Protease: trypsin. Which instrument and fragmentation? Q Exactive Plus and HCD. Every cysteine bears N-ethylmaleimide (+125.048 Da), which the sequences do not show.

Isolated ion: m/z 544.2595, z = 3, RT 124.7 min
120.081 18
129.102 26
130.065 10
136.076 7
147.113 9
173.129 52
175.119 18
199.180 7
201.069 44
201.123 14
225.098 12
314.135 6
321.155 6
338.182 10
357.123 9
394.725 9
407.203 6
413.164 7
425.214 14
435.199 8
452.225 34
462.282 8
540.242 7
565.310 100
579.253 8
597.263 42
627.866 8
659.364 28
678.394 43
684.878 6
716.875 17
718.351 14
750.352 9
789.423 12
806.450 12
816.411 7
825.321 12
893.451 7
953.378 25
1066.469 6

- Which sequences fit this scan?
  HSSLN(deam)GCQIINYR - 99%

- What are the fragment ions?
  136.076 = Y immonium, 173.129 = int SL-CO, 175.119 = y1, 201.123 = int SL, 225.098 = b2, 321.155 = y2-NH3, 338.182 = y2, 357.123 = int CQ, 407.203 = b4-H2O, 413.164 = b7++, 425.214 = b4, 435.199 = y3-NH3, 452.225 = y3, 540.242 = b5, 565.310 = y4, 579.253 = b6-H2O, 597.263 = b6, 678.394 = y5, 789.423 = y6-NH3, 806.450 = y6, 825.321 = b7, 953.378 = b8, 1066.469 = b9

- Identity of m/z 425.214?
  m/z 425.214 is assigned as b4, that is, the first 4 residues (HSSL), charge 1+.